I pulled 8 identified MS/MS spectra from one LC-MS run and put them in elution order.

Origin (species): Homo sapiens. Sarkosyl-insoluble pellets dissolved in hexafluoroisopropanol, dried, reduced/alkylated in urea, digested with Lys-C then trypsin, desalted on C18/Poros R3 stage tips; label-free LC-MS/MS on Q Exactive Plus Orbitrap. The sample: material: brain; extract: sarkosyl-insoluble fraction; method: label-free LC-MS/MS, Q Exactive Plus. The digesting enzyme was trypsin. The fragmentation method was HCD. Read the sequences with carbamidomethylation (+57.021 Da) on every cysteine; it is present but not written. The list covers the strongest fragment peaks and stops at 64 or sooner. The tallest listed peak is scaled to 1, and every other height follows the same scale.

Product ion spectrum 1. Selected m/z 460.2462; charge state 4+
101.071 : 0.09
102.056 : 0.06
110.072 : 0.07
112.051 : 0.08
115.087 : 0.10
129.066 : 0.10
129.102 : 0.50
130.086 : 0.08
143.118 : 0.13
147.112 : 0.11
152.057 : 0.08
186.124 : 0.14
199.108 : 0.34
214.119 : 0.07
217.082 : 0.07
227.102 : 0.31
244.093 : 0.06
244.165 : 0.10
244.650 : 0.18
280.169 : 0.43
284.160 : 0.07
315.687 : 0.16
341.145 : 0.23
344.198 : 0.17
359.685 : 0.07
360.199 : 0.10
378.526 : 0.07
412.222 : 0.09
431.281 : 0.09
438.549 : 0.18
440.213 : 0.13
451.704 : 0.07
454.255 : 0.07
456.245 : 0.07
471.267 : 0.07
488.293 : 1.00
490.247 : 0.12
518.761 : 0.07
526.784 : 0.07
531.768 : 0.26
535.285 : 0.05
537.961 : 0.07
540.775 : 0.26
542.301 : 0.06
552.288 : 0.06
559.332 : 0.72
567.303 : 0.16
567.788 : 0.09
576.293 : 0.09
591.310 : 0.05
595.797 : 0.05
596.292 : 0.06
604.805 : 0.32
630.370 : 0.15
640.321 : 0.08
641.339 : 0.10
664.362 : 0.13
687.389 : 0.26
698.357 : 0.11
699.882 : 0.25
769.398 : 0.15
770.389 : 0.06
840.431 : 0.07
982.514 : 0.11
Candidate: PENVAPRSGATAGAAGGR(+14.02)GK
Chance of being right: 85%
Alternatives: other - 15%
Ion assignments: 101.071 (internal GA-CO) | 102.056 (immonium E) | 129.066 (internal GA) | 129.102 (y1-H2O) | 130.086 (y1-NH3) | 147.112 (y1) | 186.124 (y2-H2O) | 199.108 (a2) | 214.119 (internal NV) | 227.102 (b2) | 244.093 (internal EN) | 244.650 (y5++) | 280.169 (y6++) | 315.687 (y7++) | 341.145 (b3) | 344.198 (y8++) | 440.213 (b4) | 471.267 (y5-NH3) | 488.293 (y5) | 490.247 (b10++) | 531.768 (b11-H2O++) | 537.961 (y18+++) | 540.775 (b11++) | 542.301 (y6-NH3) | 559.332 (y6) | 576.293 (b12++) | 595.797 (b13-H2O++) | 596.292 (b13-NH3++) | 604.805 (b13++) | 630.370 (y7) | 640.321 (b14++) | 664.362 (y15++) | 687.389 (y8) | 699.882 (y16++)

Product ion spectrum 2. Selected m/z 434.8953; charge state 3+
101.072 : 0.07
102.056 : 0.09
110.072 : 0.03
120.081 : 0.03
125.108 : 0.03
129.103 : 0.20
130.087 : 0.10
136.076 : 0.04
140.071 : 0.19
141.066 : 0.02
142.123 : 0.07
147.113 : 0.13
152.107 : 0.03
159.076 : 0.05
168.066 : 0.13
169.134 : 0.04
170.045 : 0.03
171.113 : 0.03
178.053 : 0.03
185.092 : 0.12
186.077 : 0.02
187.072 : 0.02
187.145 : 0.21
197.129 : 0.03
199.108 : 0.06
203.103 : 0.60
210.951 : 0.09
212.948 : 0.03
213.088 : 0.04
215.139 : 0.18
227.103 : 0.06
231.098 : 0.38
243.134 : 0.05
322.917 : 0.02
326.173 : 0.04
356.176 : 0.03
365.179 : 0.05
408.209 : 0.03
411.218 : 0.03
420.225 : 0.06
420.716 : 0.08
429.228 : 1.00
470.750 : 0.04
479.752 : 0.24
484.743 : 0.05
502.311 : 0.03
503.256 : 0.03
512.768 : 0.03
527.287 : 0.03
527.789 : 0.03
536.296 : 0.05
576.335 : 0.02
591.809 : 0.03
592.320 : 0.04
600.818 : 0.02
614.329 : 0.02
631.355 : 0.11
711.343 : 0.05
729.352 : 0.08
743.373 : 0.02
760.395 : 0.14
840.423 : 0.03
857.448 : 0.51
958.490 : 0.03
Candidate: TELTPEERAQK picked at isotope +1
Chance of being right: 99%
Alternatives: none in contention
Ion assignments: 101.072 (immonium Q) | 102.056 (immonium E) | 129.103 (y1-H2O) | 130.087 (y1-NH3) | 147.113 (y1) | 171.113 (internal TP-CO) | 187.145 (internal LT-CO) | 197.129 (internal LT-H2O) | 199.108 (internal TP) | 203.103 (a2) | 213.088 (b2-H2O) | 215.139 (internal LT) | 227.103 (internal PE) | 231.098 (b2) | 243.134 (internal EL) | 326.173 (b3-H2O) | 420.225 (y7-H2O++) | 420.716 (y7-NH3++) | 429.228 (y7++) | 470.750 (y8-H2O++) | 479.752 (y8++) | 502.311 (y4) | 527.287 (y9-H2O++) | 527.789 (y9-H2O++ iso1) | 536.296 (y9++) | 591.809 (y10-H2O++) | 600.818 (y10++) | 614.329 (y5-NH3) | 631.355 (y5) | 711.343 (internal PEERAQ) | 743.373 (y6-NH3) | 760.395 (y6) | 840.423 (y7-NH3) | 857.448 (y7) | 958.490 (y8)

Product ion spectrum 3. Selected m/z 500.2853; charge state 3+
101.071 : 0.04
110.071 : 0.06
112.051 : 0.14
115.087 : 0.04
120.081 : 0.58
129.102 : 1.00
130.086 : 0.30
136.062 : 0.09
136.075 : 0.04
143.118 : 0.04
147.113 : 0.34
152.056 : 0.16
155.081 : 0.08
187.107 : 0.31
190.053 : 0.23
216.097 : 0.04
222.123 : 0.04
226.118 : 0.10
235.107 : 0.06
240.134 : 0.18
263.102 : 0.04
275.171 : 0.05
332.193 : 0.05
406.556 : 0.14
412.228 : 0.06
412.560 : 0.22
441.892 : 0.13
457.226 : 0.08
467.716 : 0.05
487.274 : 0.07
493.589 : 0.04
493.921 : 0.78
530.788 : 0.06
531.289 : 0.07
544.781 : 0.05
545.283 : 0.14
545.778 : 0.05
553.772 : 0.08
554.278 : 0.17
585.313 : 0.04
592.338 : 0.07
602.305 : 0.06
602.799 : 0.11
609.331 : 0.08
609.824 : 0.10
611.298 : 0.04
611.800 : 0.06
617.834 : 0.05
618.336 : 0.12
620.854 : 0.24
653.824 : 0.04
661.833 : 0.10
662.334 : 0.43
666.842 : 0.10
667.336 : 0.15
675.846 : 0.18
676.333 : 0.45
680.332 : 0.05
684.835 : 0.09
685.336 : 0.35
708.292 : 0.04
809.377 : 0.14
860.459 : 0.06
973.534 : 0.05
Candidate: EKGPILTQREAQK picked at isotope +1
Chance of being right: 90%
Alternatives: none in contention
Ion assignments: 101.071 (immonium Q) | 129.102 (y1-H2O) | 130.086 (y1-NH3) | 147.113 (y1) | 240.134 (b2-H2O) | 275.171 (y2) | 487.274 (y8++) | 592.338 (y10++) | 620.854 (y11++) | 860.459 (y7) | 973.534 (y8)

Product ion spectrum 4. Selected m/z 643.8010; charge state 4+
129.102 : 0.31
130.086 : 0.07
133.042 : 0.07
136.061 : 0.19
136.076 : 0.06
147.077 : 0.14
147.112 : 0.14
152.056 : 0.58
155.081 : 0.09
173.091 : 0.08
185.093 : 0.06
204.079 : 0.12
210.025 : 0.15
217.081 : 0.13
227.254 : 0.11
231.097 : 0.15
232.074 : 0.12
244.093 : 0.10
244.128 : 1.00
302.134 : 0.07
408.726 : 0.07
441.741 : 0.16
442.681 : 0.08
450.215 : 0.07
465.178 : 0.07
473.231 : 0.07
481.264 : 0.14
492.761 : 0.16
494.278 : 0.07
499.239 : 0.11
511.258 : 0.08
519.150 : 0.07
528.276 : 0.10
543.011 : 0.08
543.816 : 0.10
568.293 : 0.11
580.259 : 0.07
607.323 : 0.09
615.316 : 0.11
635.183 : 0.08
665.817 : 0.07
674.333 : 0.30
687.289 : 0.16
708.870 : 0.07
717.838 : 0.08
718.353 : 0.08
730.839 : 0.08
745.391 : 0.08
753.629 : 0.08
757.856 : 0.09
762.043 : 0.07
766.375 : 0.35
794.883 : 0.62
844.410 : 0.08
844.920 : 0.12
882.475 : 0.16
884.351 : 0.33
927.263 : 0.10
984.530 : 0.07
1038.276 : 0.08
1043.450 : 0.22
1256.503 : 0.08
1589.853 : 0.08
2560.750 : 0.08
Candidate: AEHMETNAVGPSPSSDTRQGRSEK picked at isotope +1
Chance of being right: 90%
Alternatives: none in contention
Ion assignments: 129.102 (y1-H2O) | 130.086 (y1-NH3) | 147.112 (y1) | 173.091 (a2) | 442.681 (b8++) | 481.264 (y8++) | 511.258 (y14+++) | 665.817 (y12-NH3++) | 674.333 (y12++) | 717.838 (y13++) | 757.856 (y14-NH3++) | 766.375 (y14++) | 794.883 (y15++) | 844.410 (y16++) | 884.351 (b8)

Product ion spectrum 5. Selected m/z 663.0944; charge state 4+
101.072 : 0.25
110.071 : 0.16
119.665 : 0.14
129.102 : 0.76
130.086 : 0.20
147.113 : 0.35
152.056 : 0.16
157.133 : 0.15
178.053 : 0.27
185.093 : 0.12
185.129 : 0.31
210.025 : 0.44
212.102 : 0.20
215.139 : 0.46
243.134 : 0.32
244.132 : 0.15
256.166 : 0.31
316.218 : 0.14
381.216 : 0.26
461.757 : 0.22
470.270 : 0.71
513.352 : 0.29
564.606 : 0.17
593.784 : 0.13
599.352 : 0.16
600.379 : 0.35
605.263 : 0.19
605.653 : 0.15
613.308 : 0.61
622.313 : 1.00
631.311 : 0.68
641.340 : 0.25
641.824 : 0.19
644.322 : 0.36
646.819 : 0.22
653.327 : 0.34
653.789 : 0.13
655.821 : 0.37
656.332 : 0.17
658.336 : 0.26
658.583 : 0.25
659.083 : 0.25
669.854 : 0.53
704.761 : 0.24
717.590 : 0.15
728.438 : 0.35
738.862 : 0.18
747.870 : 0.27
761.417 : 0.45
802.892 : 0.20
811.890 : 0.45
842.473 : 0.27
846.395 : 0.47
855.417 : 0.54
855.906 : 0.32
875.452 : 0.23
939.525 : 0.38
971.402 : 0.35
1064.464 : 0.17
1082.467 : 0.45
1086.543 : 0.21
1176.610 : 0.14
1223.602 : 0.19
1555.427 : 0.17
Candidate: TTTRQLSSPNHSPSQSPNQSPRIK picked at isotope +1
Chance of being right: 99%
Alternatives: none in contention
Ion assignments: 101.072 (immonium Q) | 110.071 (immonium H) | 129.102 (y1-H2O) | 130.086 (y1-NH3) | 147.113 (y1) | 185.093 (b2-H2O) | 212.102 (internal PN) | 461.757 (y8-NH3++) | 470.270 (y8++) | 513.352 (y4) | 600.379 (y5) | 646.819 (b12-H2O++) | 655.821 (b12++) | 658.336 (parent-H2O++++) | 658.583 (parent-NH3++++) | 669.854 (y12++) | 728.438 (y6) | 738.862 (b14-H2O++) | 747.870 (b14++) | 802.892 (b15-H2O++) | 811.890 (b15++) | 842.473 (y7) | 846.395 (b16-H2O++) | 855.417 (b16++) | 875.452 (b8) | 939.525 (y8) | 1086.543 (b10) | 1223.602 (b11)

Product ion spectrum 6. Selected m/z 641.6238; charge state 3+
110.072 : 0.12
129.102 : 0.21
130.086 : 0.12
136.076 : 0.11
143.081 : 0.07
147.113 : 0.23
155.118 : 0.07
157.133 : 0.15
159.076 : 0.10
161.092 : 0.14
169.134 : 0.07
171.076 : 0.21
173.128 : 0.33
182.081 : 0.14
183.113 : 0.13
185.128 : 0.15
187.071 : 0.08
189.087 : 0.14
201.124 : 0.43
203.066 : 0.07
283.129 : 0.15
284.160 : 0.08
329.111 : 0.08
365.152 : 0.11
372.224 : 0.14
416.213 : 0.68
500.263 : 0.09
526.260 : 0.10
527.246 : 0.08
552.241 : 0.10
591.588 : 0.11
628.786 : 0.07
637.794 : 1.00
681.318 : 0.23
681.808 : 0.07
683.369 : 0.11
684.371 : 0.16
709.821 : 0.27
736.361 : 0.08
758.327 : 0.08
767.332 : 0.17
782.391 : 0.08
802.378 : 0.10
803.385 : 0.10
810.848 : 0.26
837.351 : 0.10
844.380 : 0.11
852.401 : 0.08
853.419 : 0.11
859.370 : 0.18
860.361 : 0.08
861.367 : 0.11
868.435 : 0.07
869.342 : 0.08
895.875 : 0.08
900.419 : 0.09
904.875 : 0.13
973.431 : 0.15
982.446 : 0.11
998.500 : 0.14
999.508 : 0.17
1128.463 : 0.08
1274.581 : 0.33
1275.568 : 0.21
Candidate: ISTSN(+0.98)GSPGFEYHQPGDK picked at isotope +1
Chance of being right: 90%
Alternatives: none in contention
Ion assignments: 110.072 (immonium H) | 129.102 (y1-H2O) | 130.086 (y1-NH3) | 136.076 (immonium Y) | 147.113 (y1) | 161.092 (internal ST-CO) | 171.076 (internal ST-H2O) | 173.128 (a2) | 183.113 (b2-H2O) | 189.087 (internal ST) | 201.124 (b2) | 203.066 (internal SN(+0.98)) | 284.160 (b3-H2O) | 416.213 (y4) | 526.260 (y5-H2O) | 527.246 (y5-NH3) | 552.241 (y9-NH3++) | 628.786 (y11-H2O++) | 637.794 (y11++) | 681.318 (y6) | 709.821 (y13++) | 758.327 (y14-H2O++) | 767.332 (y14++) | 810.848 (y15++) | 844.380 (y7) | 861.367 (y16++) | 895.875 (y17-H2O++) | 904.875 (y17++) | 973.431 (y8) | 1274.581 (y11)

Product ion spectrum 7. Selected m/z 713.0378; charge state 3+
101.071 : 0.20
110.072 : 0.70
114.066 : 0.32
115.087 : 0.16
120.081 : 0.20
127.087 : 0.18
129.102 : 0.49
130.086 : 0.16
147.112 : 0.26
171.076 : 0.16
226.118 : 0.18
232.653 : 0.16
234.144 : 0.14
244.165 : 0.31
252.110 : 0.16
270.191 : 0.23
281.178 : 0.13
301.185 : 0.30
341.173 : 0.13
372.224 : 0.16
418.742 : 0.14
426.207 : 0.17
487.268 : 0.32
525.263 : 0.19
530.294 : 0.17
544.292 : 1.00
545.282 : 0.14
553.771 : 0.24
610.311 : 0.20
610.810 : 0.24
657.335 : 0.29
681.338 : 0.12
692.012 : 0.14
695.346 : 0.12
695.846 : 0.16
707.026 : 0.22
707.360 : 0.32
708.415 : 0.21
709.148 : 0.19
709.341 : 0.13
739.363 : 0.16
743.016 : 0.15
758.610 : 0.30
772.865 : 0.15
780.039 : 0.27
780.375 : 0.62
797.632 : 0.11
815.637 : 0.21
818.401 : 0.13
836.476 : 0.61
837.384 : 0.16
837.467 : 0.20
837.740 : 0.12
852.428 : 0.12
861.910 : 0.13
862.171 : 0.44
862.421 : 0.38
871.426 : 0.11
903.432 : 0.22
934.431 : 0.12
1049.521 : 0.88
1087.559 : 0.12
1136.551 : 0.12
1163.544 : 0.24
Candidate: RIPPPFQHNPEYVQQASK picked at isotope +1
Chance of being right: 99%
Alternatives: none in contention
Ion assignments: 101.071 (immonium Q) | 110.072 (immonium H) | 120.081 (immonium F) | 127.087 (b2-NH3++) | 129.102 (y1-H2O) | 130.086 (y1-NH3) | 147.112 (y1) | 232.653 (b4++) | 234.144 (y2) | 252.110 (internal HN) | 270.191 (b2) | 281.178 (b5++) | 418.742 (b7++) | 487.268 (b8++) | 525.263 (y9++) | 544.292 (b9++) | 657.335 (b11++) | 707.026 (parent-NH3+++) | 707.360 (parent-NH3+++ iso1) | 708.415 (b6) | 836.476 (b7) | 852.428 (b14++) | 1049.521 (y9)

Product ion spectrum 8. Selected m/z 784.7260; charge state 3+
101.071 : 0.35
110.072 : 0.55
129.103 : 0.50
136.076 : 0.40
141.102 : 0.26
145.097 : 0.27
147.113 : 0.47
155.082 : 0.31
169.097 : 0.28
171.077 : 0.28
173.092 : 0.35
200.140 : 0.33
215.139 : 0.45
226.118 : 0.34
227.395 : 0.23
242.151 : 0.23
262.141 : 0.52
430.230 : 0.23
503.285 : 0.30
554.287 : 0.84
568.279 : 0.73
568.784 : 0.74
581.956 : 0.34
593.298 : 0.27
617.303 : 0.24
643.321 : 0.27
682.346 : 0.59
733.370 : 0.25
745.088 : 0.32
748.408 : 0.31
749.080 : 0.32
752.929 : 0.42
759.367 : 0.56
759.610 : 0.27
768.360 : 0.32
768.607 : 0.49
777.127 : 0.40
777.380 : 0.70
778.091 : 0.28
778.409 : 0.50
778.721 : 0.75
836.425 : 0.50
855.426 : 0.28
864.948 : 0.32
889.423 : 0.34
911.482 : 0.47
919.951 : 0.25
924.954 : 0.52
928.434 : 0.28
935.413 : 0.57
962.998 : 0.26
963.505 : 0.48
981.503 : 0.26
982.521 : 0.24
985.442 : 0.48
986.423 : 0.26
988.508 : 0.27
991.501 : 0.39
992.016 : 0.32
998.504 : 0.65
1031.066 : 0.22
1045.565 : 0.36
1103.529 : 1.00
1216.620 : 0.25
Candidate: TAQRADLQNHLDTAQNALQDK picked at isotope +1
Chance of being right: 99%
Alternatives: none in contention
Ion assignments: 101.071 (immonium Q) | 110.072 (immonium H) | 129.103 (y1-H2O) | 145.097 (a2) | 147.113 (y1) | 155.082 (b2-H2O) | 173.092 (b2) | 262.141 (y2) | 503.285 (y4) | 568.279 (b10++) | 568.784 (b10++ iso1) | 643.321 (b6) | 682.346 (b12++) | 778.721 (parent-NH3+++) | 924.954 (b17++) | 981.503 (b18++) | 988.508 (y9) | 998.504 (b9) | 1103.529 (y10) | 1216.620 (y11)